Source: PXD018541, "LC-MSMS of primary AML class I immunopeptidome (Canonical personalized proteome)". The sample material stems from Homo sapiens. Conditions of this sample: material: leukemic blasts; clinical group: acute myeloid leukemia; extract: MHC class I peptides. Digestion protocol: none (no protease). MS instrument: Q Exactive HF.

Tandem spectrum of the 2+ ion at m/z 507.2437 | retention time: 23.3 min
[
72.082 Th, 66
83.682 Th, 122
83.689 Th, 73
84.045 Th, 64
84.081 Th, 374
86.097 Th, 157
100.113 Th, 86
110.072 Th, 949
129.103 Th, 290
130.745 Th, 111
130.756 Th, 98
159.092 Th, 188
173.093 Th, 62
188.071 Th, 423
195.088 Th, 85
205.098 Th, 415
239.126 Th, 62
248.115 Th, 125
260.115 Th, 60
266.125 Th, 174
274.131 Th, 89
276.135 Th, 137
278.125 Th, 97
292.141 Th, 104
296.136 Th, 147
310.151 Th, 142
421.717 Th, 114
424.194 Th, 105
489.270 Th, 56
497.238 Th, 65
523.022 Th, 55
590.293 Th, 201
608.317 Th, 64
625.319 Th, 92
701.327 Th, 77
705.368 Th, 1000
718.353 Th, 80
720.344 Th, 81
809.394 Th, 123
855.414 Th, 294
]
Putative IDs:
- ASHQGKEAW (0.99)
Molecular formula: C44H64N14O14
Calculated monoisotopic mass: 1012.4726 Da
Error: +0.2 ppm
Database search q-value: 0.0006
Species: Homo sapiens
Neutral mass: 1012.473 Da
Residues the ladder does not order: A1-S2, G5-E7
Fragment matches: 84.045 [imm. E-H2O] | 84.081 [imm. K-NH3] | 110.072 [imm. H] | 159.092 [imm. W] | 205.098 [y1] | 266.125 [int(HQ)] | 276.135 [y2] | 278.125 [b3-H2O] | 296.136 [b3] | 424.194 [b4] | 590.293 [y5] | 701.327 [y6-NH3] | 718.353 [y6] | 720.344 [b7-H2O] | 809.394 [b8] | 855.414 [y7]